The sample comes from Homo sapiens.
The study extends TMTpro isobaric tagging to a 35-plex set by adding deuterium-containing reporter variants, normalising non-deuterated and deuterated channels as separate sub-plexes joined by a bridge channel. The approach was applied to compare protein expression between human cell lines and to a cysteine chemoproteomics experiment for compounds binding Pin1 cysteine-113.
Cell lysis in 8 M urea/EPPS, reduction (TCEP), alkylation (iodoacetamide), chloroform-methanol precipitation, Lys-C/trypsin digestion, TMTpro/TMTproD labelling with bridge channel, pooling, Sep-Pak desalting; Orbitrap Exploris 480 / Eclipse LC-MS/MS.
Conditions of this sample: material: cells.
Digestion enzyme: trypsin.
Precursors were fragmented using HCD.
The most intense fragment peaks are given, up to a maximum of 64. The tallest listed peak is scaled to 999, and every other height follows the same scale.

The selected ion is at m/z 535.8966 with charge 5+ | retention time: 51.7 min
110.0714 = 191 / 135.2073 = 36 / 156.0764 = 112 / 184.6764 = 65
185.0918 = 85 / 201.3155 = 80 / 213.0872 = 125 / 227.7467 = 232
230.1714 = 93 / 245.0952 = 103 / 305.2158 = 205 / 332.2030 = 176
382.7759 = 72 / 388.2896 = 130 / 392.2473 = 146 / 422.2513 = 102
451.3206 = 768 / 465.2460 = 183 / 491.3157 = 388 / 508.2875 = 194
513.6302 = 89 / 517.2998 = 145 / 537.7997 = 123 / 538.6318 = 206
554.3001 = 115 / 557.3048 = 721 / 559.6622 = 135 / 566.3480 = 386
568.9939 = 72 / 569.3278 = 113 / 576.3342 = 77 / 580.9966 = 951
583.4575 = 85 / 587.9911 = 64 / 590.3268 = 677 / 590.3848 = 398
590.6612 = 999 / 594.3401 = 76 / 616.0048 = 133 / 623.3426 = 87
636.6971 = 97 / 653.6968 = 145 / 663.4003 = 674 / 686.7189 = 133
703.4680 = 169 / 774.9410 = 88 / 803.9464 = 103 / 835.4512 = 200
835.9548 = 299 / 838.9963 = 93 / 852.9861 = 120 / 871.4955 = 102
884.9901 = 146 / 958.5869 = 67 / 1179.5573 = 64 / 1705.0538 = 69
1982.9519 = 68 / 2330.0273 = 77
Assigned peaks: 451.32 [y1], 566.35 [y2], 663.40 [y3], 332.20 [y3^2+], 392.25 [b1], 491.32 [b2], 590.38 [b3], 703.47 [b4], 537.80 [b7^2+], 594.34 [b8^2+], 835.45 [b13^2+], 557.30 [b13^3+], 884.99 [b14^2+], 590.33 [b14^3+], 185.09 [PD-CO internal], 213.09 [PD internal], 245.10 [PM(+15.99) internal], 110.07 [imm(H)], 305.22 [tag ion], 590.66 [b14^3+ M+1], 835.95 [b13^2+ M+1]
Best hit: (+304.21)-SVVLM(+15.99)SHLGRPDGVPM(+15.99)PDK(+304.21) (firm, 99%)
Mods: a TMTpro tag on the N-terminus, oxidation on M5, oxidation on M16 and a TMTpro tag on K19; Bonds covered: 11 of 18; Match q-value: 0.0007; Taxon: Homo sapiens; Neutral mass: 2674.447 Da; Residues the ladder does not order: M5-H7, G9-G13, P15-M16